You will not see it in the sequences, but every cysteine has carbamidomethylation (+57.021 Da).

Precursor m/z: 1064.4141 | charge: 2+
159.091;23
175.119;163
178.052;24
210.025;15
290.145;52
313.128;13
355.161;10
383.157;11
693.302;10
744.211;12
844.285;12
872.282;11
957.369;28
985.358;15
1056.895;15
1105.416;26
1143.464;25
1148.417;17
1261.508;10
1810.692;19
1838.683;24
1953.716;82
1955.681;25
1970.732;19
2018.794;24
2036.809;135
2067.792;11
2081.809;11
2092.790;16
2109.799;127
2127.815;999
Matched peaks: none
Proposed peptide: unassigned
Observed mass: 2126.814 Da

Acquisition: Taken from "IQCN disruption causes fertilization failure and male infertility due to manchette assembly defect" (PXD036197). The specimen is from Mus musculus. Proteins were cut into peptides with trypsin. Mass spectrometer: Q Exactive HF. Multiply charged fragments may be listed at their singly charged m/z, since the data were charge-deconvoluted.